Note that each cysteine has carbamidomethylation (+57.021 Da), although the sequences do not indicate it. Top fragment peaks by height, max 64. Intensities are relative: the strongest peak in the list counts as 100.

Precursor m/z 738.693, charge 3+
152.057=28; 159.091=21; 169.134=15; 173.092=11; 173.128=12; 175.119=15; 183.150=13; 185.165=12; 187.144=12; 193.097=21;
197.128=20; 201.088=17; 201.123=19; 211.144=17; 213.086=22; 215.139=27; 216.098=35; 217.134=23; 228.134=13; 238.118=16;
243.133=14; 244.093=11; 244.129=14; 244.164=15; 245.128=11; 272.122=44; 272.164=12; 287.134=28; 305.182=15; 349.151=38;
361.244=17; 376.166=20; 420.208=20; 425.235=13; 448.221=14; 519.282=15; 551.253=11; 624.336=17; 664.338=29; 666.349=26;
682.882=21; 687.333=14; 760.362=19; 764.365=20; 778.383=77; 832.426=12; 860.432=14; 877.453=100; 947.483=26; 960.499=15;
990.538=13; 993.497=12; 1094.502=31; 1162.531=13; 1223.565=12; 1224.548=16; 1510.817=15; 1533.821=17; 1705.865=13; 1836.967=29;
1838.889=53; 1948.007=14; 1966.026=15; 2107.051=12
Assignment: LGEHNINVLEGNEQ[+0.9840]FVDSAK [outside chance]; alternatively LGEHNINVLEGN[+0.9840]EQFVDSAK [outside chance]; alternatively LGEHNINVLEGNEQFVDSAK selected as M+1 [outside chance]
Ion assignments for the first candidate:
y2-NH3 201.123
a3 272.164
y3 305.182
y4 420.208
y5 519.282
b5 551.253
b6 664.338
y6 666.349
b7-H2O 760.362
b7 778.383
y15(2+) 832.426
b8-NH3 860.432
b8 877.453
b9 990.538
y11 1224.548

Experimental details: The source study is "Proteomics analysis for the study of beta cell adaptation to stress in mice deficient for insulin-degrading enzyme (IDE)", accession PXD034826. The sample was obtained from Mus musculus. Recorded for this sample: strain: NOD; material: pancreatic islets. Peptides were generated by digestion with trypsin. Spectra were acquired on timsTOF. These are deconvoluted peaks, so an ion of higher charge, the precursor included, can appear at its 1+ m/z.